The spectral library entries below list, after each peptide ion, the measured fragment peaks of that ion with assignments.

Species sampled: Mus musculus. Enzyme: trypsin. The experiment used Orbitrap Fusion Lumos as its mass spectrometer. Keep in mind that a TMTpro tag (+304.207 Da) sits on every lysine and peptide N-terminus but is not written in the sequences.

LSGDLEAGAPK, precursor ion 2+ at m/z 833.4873
110.0713	2	?
124.0868	2	?
136.0756	2	?
173.1496	3	?
175.1187	4	?
179.1695	2	?
230.1701	21	?
232.1769	6	?
248.1939	2	?
304.2302	3	?
305.2142	27	tag ion
319.1909	2	?
319.2102	2	?
323.2249	7	?
334.6896	2	?
387.2356	2	?
388.2885	8	?
390.3041	21	a1
418.2986	64	b1
451.3198	18	y1
468.2766	2	?
471.3118	2	?
489.3358	35	?
505.3311	10	b2
516.2950	3	?
531.3834	2	?
548.3729	100	y2
562.3506	5	b3
574.4249	7	?
579.3799	2	?
580.3616	2	?
602.3647	2	?
602.4196	47	?
619.4095	8	y3
673.4934	2	?
676.4318	16	y4
677.3791	35	b4
701.4887	29	?
733.4370	3	?
747.4673	13	y5
762.4664	2	a5
790.4637	14	b5
802.4104	2	?
807.4602	2	?
816.5155	20	?
824.9883	3	?
876.5085	6	y6
891.5093	5	a6
919.5046	22	b6
989.5970	8	y7
990.5442	12	b7
1016.5568	4	?
1047.5632	25	b8
1090.6053	9	a9
1118.6014	33	b9
1161.6396	5	y9
1248.6757	6	y10
1287.6501	2	?
1361.7579	2	?
1436.8032	3	?
1492.8346	2	?
1504.8234	6	?
1505.8276	16	?
1508.8383	11	?
Probability: 0.99

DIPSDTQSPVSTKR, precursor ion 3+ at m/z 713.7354
169.1331	4	?
175.1187	18	y1
230.1698	23	?
232.1765	5	?
272.1719	6	?
300.1183	7	internal PSD
305.2137	24	tag ion
320.2255	5	?
321.2087	100	?
323.2240	13	?
332.2065	12	?
336.2198	24	?
388.2860	5	?
418.2985	5	?
420.2405	77	b1
432.2600	5	?
451.3193	11	?
505.3326	6	a2
521.3523	9	?
533.3243	57	b2
548.3708	5	?
550.3856	6	?
611.3741	4	?
635.8601	5	?
637.3259	10	?
664.3980	4	?
671.4196	4	?
678.4033	7	?
682.4069	7	?
696.4136	14	?
755.9113	4	?
778.4724	8	y4-NH3
795.4250	4	y12-NH3(2+)
795.4995	8	y4
803.9368	24	y12(2+)
832.4342	24	b5
860.4780	10	y13(2+)
918.4996	4	?
933.4839	7	b6
974.5975	4	y6-NH3
978.0265	5	?
989.5270	6	?
991.6207	21	y6
1078.6494	16	y7
1147.6152	8	?
1149.5784	4	?
1150.6273	6	?
1206.7037	6	y8
1266.7013	6	?
1269.7256	7	?
1307.7559	30	y9
1446.7255	13	?
1509.8092	4	y11
1559.8047	6	?
1589.8407	8	y12-NH3
1606.8596	19	y12
1607.8674	87	?
1720.9530	26	?
1817.9070	6	?
1818.9023	12	?
1908.0079	6	?
1966.0553	11	?
1979.0448	31	?
2122.1641	5	?
Probability: 0.99